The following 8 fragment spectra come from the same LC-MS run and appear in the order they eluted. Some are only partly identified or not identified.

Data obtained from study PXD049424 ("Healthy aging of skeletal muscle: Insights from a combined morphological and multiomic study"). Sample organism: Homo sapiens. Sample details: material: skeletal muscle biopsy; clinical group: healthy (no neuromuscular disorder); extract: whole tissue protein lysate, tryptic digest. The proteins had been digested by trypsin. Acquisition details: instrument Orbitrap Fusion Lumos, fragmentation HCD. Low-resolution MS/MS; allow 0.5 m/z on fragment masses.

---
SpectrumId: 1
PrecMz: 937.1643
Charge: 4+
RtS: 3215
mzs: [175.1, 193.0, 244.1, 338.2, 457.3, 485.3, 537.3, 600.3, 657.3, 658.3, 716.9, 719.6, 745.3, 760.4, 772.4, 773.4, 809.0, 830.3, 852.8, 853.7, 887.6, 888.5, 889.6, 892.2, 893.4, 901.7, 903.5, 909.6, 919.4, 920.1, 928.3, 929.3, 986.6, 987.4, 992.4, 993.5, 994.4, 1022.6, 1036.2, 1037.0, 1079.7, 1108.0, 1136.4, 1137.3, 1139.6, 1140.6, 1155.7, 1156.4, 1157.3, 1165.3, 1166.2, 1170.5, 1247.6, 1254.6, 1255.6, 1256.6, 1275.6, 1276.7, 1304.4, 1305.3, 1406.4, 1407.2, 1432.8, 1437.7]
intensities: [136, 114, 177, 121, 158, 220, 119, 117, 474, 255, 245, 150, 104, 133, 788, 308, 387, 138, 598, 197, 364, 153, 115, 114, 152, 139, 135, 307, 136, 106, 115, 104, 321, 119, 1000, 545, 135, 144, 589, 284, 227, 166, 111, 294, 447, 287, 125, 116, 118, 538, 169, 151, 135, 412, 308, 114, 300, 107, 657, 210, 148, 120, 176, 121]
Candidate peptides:
#1 GPQGHQGPAGP(ox)P(ox)GPP(ox)GPP(ox)GPP(ox)GVSGGGYDFGYDGDFYR 60%
#2 something unlisted 40%
Identified fragments: 992.4 = y8, 772.4 = y6, 1304.4 = b29++, 852.8 = b19++, 1036.2 = b23++, 993.5 = y8 M+1, 1165.3 = b27++, 657.3 = y5, 1139.6 = y9, 1254.6 = y10, 887.6 = b10, 986.6 = b22++, 1255.6 = y10 M+1, 773.4 = y6 M+1, 1140.6 = y9 M+1, 658.3 = y5 M+1, 1079.7 = b24++, 485.3 = y3, 1108.0 = b25++, 888.5 = b10 M+1, 1170.5 = b13, 719.6 = b16++, 1406.4 = b31++, 901.7 = b20++, 830.3 = b9, 175.1 = y1, 1437.7 = b16, 338.2 = y2, 600.3 = y4, 1136.4 = y34+++ or b26++

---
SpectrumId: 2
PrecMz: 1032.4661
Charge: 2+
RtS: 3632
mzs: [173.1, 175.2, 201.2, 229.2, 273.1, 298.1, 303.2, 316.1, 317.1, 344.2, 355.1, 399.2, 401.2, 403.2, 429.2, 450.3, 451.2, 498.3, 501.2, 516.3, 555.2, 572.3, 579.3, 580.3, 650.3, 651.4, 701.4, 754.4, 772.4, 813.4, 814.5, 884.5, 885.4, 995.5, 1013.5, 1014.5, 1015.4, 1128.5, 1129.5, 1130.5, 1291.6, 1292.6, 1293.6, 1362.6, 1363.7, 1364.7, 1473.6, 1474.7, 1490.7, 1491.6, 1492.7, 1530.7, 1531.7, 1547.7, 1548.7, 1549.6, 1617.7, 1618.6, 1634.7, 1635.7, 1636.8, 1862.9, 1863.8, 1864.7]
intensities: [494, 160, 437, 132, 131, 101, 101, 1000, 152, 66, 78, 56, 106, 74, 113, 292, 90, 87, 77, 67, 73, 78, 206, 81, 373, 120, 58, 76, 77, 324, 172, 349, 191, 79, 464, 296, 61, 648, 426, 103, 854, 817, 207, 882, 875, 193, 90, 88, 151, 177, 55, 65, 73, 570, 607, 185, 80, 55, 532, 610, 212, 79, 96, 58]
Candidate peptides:
#1 TVDLSGQAYDEAYAEFQR via the M+1 peak 65%
#2 TVDLSGQ(deam)AYDEAYAEFQR 10%
#3 something unlisted 25%
Identified fragments for the first candidate: 316.1 = b3, 1362.6 = y11, 1363.7 = y11 M+1, 1291.6 = y10, 1292.6 = y10 M+1, 1128.5 = y9, 1635.7 = y14 M+1, 1548.7 = y13 M+1, 1547.7 = y13, 1634.7 = y14, 173.1 = a2, 1013.5 = y8, 201.2 = b2, 1129.5 = y9 M+1, 650.3 = y5, 884.5 = y7, 813.4 = y6, 1014.5 = y8 M+1, 450.3 = y3, 579.3 = y4, 885.4 = y7 M+1, 814.5 = y6 M+1, 175.2 = y1, 1490.7 = y12, 651.4 = y5 M+1, 429.2 = b4, 401.2 = a4, 298.1 = b3-H2O, 303.2 = y2, 1863.8 = y16 M+1, 451.2 = y3 M+1, 1473.6 = y12-NH3, 1474.7 = y12-NH3 M+1, 498.3 = b5-H2O, 580.3 = y4 M+1, 1617.7 = y14-NH3, 1862.9 = y16, 995.5 = y8-H2O, 772.4 = b8, 754.4 = b8-H2O, 555.2 = b6-H2O, 1531.7 = y13-NH3 M+1, 516.3 = b5, 1530.7 = y13-NH3, 701.4 = b7, 1618.6 = y14-NH3 M+1

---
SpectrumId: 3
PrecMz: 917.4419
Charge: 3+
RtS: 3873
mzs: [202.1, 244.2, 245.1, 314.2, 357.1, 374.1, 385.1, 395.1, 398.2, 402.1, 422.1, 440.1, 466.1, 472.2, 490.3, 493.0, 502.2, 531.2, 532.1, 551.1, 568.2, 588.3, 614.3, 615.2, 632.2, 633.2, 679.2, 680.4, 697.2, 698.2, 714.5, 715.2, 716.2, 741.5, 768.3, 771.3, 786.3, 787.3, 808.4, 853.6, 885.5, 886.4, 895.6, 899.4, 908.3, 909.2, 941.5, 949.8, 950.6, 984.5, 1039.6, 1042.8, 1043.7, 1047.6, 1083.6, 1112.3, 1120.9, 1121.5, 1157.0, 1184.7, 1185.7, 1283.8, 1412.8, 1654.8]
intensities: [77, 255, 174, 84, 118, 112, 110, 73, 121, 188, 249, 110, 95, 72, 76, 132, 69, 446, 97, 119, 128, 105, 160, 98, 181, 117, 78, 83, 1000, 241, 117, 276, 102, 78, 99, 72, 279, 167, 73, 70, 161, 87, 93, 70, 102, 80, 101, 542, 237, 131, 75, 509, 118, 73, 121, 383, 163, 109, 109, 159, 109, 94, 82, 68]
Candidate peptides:
#1 C[+47.9847]SNSAGVGEPSEATEVTVVGDKLDIPK 35%
#2 something unlisted 65%
Identified fragments: 949.8 = y18++, 1042.8 = y20++, 244.2 = y2, 422.1 = b4-H2O, 1120.9 = y22++, 885.5 = y8, 1184.7 = y11, 493.0 = y9++ or b5-H2O, 984.5 = y9, 568.2 = b6, 1083.6 = y10, 551.1 = b6-NH3, 357.1 = y3 or y6++, 440.1 = b4, 1185.7 = y11 M+1, 1283.8 = y12, 886.4 = y8 M+1, 1412.8 = y13, 771.3 = y23+++, 472.2 = y4

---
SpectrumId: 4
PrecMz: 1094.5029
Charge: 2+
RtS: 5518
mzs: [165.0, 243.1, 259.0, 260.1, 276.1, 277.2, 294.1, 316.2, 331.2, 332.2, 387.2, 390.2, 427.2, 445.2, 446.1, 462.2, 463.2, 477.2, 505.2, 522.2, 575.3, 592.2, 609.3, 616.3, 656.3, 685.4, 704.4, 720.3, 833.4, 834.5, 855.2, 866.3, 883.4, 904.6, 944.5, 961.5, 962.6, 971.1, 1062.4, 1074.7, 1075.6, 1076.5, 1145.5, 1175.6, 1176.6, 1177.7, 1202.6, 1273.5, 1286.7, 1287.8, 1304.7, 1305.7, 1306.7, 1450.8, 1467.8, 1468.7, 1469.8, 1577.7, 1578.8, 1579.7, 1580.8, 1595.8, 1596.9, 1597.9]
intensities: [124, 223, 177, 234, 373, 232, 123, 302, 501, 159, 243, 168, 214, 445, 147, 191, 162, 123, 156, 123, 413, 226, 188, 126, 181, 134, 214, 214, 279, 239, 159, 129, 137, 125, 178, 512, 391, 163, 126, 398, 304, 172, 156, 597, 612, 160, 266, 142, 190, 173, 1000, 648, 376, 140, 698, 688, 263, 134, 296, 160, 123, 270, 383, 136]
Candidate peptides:
#1 SDLEM(ox)QYETLQ(deam)EELMALK 65%
#2 SDLEM(ox)QYETLQEELMALK via the M+1 peak 25%
From protein: Keratin, type I cytoskeletal 9 (KRT9, P35527)
Identified fragments for the first candidate: 1468.7 = y12, 1305.7 = y11, 1176.6 = y10, 331.2 = y3, 445.2 = b4, 575.3 = y5, 1596.9 = y13, 1306.7 = y11 M+1, 1075.6 = y9, 316.2 = b3, 1578.8 = y13-H2O, 833.4 = y7, 1469.8 = y12 M+1, 260.1 = y2, 592.2 = b5, 243.1 = y2-NH3, 720.3 = b6, 427.2 = b4-H2O, 704.4 = y6, 462.2 = y4, 944.5 = y8-H2O, 1076.5 = y9 M+1, 1177.7 = y10 M+1, 446.1 = b4 M+1, 883.4 = b7, 1597.9 = y13 M+1, 866.3 = b7-NH3

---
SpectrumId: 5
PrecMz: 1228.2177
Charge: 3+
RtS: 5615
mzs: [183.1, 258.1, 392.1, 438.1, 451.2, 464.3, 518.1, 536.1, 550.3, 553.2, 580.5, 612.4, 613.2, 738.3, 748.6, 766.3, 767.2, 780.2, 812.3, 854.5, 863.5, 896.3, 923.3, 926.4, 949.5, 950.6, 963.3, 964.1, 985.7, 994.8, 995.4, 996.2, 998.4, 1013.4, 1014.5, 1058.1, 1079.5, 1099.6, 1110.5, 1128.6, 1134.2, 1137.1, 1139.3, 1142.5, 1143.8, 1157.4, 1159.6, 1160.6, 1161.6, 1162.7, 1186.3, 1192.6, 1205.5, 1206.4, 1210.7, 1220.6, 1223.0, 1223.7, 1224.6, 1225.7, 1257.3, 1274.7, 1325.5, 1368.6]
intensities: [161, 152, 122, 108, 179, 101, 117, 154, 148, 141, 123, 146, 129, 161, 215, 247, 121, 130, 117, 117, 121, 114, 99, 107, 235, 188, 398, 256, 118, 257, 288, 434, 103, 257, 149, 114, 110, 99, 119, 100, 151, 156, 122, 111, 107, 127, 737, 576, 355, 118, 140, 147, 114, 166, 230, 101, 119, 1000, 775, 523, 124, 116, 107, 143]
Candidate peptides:
#1 FDEVSSDFVTFSW(diox)DPPENDGGVPISNYVVEM(ox)R 35%
#2 something unlisted 65%
Identified fragments: 1223.7 = y10, 1224.6 = y10 M+1, 995.4 = y8-H2O or y18++, 1013.4 = y8, 451.2 = y3, 1014.5 = y8 M+1, 550.3 = y4, 612.4 = y10++, 780.2 = b7, 392.1 = b3, 812.3 = y6, 1274.7 = b11, 1205.5 = y21++ or y10-H2O, 926.4 = y7, 998.4 = a9

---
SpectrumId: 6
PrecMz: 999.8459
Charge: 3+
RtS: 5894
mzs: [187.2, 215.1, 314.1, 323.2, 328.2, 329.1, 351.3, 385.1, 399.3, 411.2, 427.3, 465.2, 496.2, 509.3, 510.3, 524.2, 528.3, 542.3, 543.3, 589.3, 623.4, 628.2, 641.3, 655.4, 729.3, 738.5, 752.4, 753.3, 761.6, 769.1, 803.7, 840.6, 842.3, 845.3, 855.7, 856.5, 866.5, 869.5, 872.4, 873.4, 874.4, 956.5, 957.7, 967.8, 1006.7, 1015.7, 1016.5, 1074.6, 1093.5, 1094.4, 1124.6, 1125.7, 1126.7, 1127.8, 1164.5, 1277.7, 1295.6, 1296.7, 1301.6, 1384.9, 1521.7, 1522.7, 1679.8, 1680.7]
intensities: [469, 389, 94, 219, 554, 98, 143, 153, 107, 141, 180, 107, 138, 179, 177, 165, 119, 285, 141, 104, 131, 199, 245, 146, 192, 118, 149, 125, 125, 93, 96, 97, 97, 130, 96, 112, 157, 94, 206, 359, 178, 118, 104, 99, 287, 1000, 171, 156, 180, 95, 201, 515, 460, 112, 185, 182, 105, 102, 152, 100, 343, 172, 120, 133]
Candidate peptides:
#1 TIIVDVLDVPGPVGTPFLAHNLTNESC[+47.9847]K 40%
#2 something unlisted 60%
Identified fragments: 1015.7 = y19++, 328.2 = b3, 187.2 = a2, 215.1 = b2, 1521.7 = y13, 542.3 = b5, 641.3 = b6, 628.2 = y5, 729.3 = y6, 1164.5 = y10, 1277.7 = y11 or y24-NH3++, 1093.5 = y9, 427.3 = b4, 1522.7 = y13 M+1, 385.1 = y3, 496.2 = y4-H2O, 1680.7 = y15 M+1, 623.4 = b6-H2O, 761.6 = y13++, 1679.8 = y15, 956.5 = y8, 399.3 = a4, 840.6 = y15++, 842.3 = y7, 1094.4 = y9 M+1, 869.5 = b8

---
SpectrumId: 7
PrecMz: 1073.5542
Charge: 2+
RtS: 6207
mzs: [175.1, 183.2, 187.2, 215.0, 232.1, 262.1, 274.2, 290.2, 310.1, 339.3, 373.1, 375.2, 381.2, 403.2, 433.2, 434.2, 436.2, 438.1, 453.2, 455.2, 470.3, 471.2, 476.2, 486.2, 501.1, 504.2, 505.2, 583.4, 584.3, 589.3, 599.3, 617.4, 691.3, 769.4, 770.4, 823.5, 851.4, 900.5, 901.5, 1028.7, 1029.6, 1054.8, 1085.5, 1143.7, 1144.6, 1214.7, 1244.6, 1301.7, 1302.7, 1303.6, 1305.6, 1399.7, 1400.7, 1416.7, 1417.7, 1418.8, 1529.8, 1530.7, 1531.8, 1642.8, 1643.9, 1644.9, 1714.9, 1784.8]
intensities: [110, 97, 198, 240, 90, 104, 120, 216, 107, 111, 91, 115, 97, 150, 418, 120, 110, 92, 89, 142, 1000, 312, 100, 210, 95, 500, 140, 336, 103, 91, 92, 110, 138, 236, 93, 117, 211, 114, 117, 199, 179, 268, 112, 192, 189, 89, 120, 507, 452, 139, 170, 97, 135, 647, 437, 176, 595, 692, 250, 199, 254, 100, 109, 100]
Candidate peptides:
#1 TLW(diox)AILDGTDQMWLPVVR 90%
Modifications: dioxidation on W3
Chemical formula: C98H152N24O28S
Share of listed intensity explained: 68%
From protein: Phosphoglycerate mutase 2 (PGAM2, P15259)
Identified fragments: 470.3 = y4, 1530.7 = y13 M+1, 1416.7 = y12, 1529.8 = y13, 1301.7 = y11, 504.2 = b4, 1302.7 = y11 M+1, 1417.7 = y12 M+1, 433.2 = b3, 583.4 = y5, 471.2 = y4 M+1, 1643.9 = y14 M+1, 215.0 = b2, 769.4 = y6, 486.2 = b4-H2O, 1642.8 = y14, 1028.7 = y8, 187.2 = a2, 1143.7 = y9, 505.2 = b4 M+1, 434.2 = b3 M+1, 274.2 = y2, 1244.6 = y10, 900.5 = y7, 175.1 = y1, 617.4 = b5, 584.3 = y5 M+1, 476.2 = a4, 1399.7 = y12-NH3, 770.4 = y6 M+1, 599.3 = b5-H2O, 589.3 = a5, 373.1 = y3

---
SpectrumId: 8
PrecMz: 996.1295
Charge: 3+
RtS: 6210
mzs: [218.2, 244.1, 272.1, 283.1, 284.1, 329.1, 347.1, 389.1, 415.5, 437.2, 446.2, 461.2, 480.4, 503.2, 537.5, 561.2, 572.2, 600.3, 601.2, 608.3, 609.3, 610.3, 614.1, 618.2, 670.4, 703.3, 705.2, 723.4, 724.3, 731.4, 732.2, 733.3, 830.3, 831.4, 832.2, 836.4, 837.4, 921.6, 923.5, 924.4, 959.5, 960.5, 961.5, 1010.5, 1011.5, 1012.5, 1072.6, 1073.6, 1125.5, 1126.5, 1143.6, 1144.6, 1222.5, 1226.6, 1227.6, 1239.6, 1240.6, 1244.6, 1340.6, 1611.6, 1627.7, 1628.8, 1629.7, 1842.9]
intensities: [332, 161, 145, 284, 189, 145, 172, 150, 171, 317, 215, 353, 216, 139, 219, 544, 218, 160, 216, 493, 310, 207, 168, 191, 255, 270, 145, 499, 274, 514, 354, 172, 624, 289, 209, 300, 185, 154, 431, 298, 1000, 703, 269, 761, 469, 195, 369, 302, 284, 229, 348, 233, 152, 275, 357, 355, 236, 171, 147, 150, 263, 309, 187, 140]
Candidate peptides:
#1 PGQYDGLVELATICALCNDSSLDFNEAK 90%
From protein: Sarcoplasmic/endoplasmic reticulum calcium ATPase 1 (ATP2A1, O14983)
Identified fragments: 959.5 = b9, 1010.5 = y9, 960.5 = b9 M+1, 830.3 = b8, 561.2 = b5, 731.4 = b7, 723.4 = y6, 608.3 = y5, 1011.5 = y9 M+1, 923.5 = y8, 1072.6 = b10, 1227.6 = b12-NH3, 1239.6 = y11, 461.2 = y4, 1143.6 = b11, 218.2 = y2, 1073.6 = b10 M+1, 836.4 = y7, 924.4 = y8 M+1, 831.4 = b8 M+1, 283.1 = b3, 1125.5 = y10, 1226.6 = b12-H2O, 724.3 = y6 M+1, 703.3 = a7, 1240.6 = y11 M+1, 1144.6 = b11 M+1, 1126.5 = y10 M+1, 601.2 = b6-NH3, 480.4 = b9++, 446.2 = b4, 618.2 = b6, 837.4 = y7 M+1, 347.1 = y3, 1244.6 = b12, 600.3 = b6-H2O, 1222.5 = y11-NH3, 1340.6 = b13-NH3, 705.2 = y6-H2O